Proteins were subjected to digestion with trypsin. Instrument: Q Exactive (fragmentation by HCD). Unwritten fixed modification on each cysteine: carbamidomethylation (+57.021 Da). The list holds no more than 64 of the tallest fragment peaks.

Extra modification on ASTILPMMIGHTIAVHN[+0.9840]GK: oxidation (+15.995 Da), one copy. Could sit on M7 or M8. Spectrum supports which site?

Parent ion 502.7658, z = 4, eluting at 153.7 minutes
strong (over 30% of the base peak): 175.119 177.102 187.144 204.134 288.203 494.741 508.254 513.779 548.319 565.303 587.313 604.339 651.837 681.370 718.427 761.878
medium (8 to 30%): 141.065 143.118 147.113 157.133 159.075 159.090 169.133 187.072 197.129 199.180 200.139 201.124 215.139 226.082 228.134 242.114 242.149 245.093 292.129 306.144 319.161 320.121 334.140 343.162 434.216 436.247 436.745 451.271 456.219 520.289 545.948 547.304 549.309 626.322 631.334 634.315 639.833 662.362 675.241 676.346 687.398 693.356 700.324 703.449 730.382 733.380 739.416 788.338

Placement on M7 fits y12++ at 639.833 and b7 at 730.382; placement on M8 does not. The residue carrying it is M7: ASTILPM[+15.9949]MIGHTIAVHN[+0.9840]GK.

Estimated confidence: very likely, 90%
Alternatives: ASTILPMM[+15.9949]IGHTIAVHN[+0.9840]GK, long shot, 5%
Annotated peaks (best match): {"141.065": "b2-H2O", "147.113": "y1", "159.075": "b2", "204.134": "y2", "242.114": "b3-H2O", "319.161": "y3", "456.219": "y4", "508.254": "y14+++", "545.948": "y15+++", "565.303": "y11-H2O++", "626.322": "y6", "639.833": "y12++", "730.382": "b7", "739.416": "y7", "761.878": "y14++"}